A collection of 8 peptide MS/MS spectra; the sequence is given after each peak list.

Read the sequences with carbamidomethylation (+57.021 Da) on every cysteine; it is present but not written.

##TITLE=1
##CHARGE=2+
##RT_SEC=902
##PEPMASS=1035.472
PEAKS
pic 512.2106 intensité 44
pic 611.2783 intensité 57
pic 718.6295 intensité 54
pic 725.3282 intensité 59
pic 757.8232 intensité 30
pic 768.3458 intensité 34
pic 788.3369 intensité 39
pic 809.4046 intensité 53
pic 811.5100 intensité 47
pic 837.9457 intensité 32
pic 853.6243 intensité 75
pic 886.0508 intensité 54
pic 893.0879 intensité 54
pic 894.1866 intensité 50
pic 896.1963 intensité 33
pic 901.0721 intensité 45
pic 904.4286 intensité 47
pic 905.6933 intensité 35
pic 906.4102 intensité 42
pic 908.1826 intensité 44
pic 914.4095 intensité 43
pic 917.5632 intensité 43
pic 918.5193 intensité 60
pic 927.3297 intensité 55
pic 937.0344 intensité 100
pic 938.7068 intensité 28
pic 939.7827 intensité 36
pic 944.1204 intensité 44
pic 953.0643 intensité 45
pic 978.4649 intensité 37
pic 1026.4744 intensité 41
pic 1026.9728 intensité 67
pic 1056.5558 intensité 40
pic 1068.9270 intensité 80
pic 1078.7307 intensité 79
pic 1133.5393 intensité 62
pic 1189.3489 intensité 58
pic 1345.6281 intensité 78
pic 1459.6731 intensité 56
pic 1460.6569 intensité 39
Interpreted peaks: 906.4102 -> y7 | 1133.5393 -> y10 +GVA | 1345.6281 -> y12 +PD | 1459.6731 -> y13 +N | 512.2106 -> b5 | 611.2783 -> b6 +V | 725.3282 -> b7 +N | 768.3458 -> b15-18(2+) | 1026.4744 -> precursor-18(2+) | 1026.9728 -> precursor-17(2+)
Candidate peptides:
1. DASTHVNPDGVAHHDDINR	probable
Modified residues: none; Theoretical neutral mass: 2068.9311 Da; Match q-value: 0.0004

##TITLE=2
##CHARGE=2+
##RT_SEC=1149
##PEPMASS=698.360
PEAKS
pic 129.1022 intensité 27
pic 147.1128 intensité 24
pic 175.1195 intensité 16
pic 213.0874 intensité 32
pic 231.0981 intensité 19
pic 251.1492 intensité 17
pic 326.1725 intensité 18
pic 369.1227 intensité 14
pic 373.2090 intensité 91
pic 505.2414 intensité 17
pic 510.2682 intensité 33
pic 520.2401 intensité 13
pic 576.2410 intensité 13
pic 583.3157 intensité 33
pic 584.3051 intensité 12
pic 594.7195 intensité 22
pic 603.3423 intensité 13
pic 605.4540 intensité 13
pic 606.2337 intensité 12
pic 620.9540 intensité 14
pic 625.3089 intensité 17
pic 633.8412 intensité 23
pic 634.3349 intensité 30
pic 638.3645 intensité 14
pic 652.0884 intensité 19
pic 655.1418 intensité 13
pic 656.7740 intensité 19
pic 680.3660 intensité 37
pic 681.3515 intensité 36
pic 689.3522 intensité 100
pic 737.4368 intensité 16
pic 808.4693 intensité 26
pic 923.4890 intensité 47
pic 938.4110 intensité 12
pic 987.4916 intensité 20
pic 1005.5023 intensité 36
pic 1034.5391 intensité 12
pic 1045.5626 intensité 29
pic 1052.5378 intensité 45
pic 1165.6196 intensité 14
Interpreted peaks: 147.1128 -> y1 +K | 373.2090 -> y3 +PE | 510.2682 -> y4 +H | 638.3645 -> y5 +K | 737.4368 -> y6 +V | 808.4693 -> y7 +A | 923.4890 -> y8 +D | 1052.5378 -> y9 +E | 1165.6196 -> y10 +L | 583.3157 -> y10(2+) | 633.8412 -> y11(2+) +T | 231.0981 -> b2 +ET | 625.3089 -> b11(2+) | 129.1022 -> y1-18 | 1034.5391 -> y9-18 | 213.0874 -> b2-18 | 326.1725 -> b3-18 | 1005.5023 -> b9-18 | 689.3522 -> precursor-18(2+)
Candidate peptides:
1. ETLEDAVKHPEK	confident
Modified residues: none; Theoretical neutral mass: 1394.7042 Da; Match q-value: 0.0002

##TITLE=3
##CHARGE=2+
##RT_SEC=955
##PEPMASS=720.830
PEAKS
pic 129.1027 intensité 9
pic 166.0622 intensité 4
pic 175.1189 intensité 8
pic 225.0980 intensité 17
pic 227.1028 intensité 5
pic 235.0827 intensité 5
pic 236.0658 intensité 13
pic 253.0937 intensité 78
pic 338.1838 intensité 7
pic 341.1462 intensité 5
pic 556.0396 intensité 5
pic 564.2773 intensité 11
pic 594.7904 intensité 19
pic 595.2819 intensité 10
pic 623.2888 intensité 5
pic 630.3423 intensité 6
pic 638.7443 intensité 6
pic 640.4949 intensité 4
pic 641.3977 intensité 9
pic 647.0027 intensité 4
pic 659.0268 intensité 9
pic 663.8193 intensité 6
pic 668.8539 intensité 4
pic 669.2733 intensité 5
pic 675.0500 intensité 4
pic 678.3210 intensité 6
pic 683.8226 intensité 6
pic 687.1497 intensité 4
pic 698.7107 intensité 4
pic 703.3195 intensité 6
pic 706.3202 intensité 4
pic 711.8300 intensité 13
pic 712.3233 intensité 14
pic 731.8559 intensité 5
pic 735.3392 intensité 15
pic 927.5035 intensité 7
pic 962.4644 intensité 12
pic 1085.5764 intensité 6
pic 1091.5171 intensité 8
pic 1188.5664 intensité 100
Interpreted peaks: 175.1189 -> y1 +R | 338.1838 -> y2 +Y | 564.2773 -> y4 +PE | 678.3210 -> y5 +N | 735.3392 -> y6 +G | 962.4644 -> y8 +NL | 1091.5171 -> y9 +E | 1188.5664 -> y10 +P | 594.7904 -> y10(2+) | 253.0937 -> b2 +DH | 706.3202 -> b6 | 235.0827 -> b2-18 | 225.0980 -> a2 | 711.8300 -> precursor-18(2+) | 712.3233 -> precursor-17(2+) | 227.1028 -> internal PE | 341.1462 -> internal PEN
Candidate peptides:
1. DHPENLGNPEYR	confident
Modified residues: none; Theoretical neutral mass: 1439.6430 Da; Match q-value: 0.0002

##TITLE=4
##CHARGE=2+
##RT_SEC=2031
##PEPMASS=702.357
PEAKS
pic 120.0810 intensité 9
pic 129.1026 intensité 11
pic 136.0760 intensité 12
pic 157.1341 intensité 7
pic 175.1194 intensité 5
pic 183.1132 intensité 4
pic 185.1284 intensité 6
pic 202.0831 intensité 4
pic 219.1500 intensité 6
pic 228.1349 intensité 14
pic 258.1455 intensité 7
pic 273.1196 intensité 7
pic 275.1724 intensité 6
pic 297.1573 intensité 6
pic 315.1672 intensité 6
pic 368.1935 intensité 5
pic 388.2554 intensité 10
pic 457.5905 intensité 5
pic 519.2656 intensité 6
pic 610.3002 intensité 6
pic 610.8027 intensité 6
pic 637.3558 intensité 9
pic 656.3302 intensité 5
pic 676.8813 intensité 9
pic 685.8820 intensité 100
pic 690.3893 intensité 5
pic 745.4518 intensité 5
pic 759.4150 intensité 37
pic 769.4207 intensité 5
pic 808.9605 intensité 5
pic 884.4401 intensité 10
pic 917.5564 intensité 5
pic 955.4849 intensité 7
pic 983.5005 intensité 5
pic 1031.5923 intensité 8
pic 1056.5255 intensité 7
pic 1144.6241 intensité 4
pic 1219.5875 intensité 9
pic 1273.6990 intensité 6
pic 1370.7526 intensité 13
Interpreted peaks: 175.1194 -> y1 +R | 519.2656 -> y4 +GWT | 656.3302 -> y5 +H | 769.4207 -> y6 +L | 884.4401 -> y7 +D | 955.4849 -> y8 +A | 1056.5255 -> y9 +T | 1219.5875 -> y10 +Y | 610.3002 -> y10(2+) | 185.1284 -> b2 +AL | 157.1341 -> a2 | 136.0760 -> Y immonium | 610.8027 -> y10(2+) M+1
Candidate peptides:
1. ALYTADLHGWTR	confident
Modified residues: none; Theoretical neutral mass: 1402.6993 Da; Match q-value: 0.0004

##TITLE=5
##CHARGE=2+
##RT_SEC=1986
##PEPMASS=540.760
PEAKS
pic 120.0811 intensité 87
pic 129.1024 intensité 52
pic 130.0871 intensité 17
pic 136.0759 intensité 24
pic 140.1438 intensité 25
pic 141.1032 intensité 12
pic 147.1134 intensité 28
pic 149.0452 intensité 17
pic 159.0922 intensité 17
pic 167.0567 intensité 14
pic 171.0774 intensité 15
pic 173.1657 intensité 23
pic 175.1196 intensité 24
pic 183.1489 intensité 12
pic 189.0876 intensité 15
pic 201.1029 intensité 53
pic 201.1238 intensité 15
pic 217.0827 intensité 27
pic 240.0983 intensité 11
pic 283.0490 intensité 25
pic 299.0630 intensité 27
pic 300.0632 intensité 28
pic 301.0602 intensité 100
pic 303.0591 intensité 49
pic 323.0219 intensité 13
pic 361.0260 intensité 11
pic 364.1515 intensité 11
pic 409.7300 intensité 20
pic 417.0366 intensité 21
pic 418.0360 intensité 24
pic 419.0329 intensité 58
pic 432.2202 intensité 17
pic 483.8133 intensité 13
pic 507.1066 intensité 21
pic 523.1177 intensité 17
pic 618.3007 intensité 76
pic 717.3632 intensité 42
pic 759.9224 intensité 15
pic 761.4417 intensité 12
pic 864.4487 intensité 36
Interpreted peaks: 175.1196 -> y1 +R | 432.2202 -> y3 +QE | 618.3007 -> y4 +W | 717.3632 -> y5 +V | 217.0827 -> b2 +TD | 364.1515 -> b3 +F | 189.0876 -> a2 | 120.0811 -> F immonium | 159.0922 -> W immonium
Candidate peptides:
1. TDFVWQER	confident
Modified residues: none; Theoretical neutral mass: 1079.5036 Da; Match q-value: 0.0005

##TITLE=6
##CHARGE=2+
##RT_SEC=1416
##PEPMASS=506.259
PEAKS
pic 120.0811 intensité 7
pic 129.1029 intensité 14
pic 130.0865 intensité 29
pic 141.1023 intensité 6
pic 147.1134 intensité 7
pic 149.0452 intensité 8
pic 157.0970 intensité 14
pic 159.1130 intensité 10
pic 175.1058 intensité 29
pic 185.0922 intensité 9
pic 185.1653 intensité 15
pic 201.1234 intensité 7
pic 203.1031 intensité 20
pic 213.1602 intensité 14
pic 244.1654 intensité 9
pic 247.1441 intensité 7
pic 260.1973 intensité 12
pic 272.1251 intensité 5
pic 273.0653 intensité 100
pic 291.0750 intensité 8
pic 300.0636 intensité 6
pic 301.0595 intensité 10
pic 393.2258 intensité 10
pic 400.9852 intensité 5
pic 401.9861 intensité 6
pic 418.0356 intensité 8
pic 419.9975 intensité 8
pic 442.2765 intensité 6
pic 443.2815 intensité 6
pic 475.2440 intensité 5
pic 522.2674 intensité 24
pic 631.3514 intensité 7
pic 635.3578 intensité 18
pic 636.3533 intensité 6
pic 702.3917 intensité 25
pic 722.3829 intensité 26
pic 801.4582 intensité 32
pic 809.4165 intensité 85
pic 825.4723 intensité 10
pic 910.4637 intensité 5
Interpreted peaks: 393.2258 -> y3 +FAR | 522.2674 -> y4 +E | 635.3578 -> y5 +I | 722.3829 -> y6 +S | 809.4165 -> y7 +S | 910.4637 -> y8 +T | 203.1031 -> b2 +TT | 185.0922 -> b2-18 | 272.1251 -> b3-18 | 175.1058 -> a2 | 120.0811 -> F immonium
Candidate peptides:
1. TTSSIEFAR	confident
Modified residues: none; Theoretical neutral mass: 1010.5033 Da; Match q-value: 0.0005

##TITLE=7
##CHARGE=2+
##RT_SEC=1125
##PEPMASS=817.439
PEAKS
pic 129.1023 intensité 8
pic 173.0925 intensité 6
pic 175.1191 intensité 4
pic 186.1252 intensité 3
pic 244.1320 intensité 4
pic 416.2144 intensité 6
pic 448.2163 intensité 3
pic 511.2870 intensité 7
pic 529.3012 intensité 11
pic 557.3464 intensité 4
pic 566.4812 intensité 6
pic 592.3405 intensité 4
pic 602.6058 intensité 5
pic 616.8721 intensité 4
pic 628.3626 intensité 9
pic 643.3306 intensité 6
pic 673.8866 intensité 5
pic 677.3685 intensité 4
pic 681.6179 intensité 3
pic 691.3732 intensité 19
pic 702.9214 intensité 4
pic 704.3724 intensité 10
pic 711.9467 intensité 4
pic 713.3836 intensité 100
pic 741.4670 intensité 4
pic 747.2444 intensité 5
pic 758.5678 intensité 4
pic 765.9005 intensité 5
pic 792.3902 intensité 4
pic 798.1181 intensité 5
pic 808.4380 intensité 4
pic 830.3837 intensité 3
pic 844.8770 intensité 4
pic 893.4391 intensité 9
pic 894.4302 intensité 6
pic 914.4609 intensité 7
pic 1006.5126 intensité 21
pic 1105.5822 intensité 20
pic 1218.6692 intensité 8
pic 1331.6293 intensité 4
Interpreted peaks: 175.1191 -> y1 +R | 677.3685 -> y6 | 792.3902 -> y7 +D | 893.4391 -> y8 +T | 1006.5126 -> y9 +L | 1105.5822 -> y10 +V | 1218.6692 -> y11 +L | 673.8866 -> y12(2+) +K | 173.0925 -> b2 +TA | 416.2144 -> b4 +DK | 529.3012 -> b5 +L | 628.3626 -> b6 +V | 511.2870 -> b5-18 | 808.4380 -> precursor-18(2+)
Candidate peptides:
1. TADKLVLTDSTGEKR	confident
Modified residues: none; Theoretical neutral mass: 1632.8683 Da; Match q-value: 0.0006

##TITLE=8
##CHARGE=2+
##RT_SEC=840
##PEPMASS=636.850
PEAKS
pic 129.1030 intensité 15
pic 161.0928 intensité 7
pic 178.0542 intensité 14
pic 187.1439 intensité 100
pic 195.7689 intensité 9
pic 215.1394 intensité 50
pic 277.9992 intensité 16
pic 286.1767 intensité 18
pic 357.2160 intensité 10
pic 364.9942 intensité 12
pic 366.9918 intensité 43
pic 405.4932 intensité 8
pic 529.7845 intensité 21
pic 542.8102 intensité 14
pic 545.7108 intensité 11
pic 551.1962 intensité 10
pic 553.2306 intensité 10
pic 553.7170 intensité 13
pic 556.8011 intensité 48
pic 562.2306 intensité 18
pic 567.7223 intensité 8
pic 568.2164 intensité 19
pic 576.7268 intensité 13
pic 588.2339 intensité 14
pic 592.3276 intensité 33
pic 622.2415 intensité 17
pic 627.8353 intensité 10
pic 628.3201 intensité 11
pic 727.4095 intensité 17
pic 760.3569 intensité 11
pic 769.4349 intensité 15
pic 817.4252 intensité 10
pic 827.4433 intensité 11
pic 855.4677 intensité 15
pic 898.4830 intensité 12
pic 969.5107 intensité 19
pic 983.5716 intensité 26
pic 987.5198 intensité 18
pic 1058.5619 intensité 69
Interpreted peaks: 161.0928 -> y2 +AA | 817.4252 -> y7 | 987.5198 -> y9 +AV | 1058.5619 -> y10 +A | 529.7845 -> y10(2+) | 215.1394 -> b2 +TL | 286.1767 -> b3 +A | 357.2160 -> b4 +A | 727.4095 -> b7 +VRD | 855.4677 -> b8 +Q | 983.5716 -> b9 +K | 556.8011 -> b10(2+) +E | 592.3276 -> b11(2+) +A | 898.4830 -> y8-18 | 969.5107 -> y9-18 | 187.1439 -> a2 | 627.8353 -> precursor-18(2+)
Candidate peptides:
1. TLAAVRDQKEAA	confident
Modified residues: none; Theoretical neutral mass: 1271.6834 Da; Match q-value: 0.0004

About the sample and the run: Enzymatic digestion was performed using trypsin. Spectra from LTQ Orbitrap Elite, fragmentation method HCD.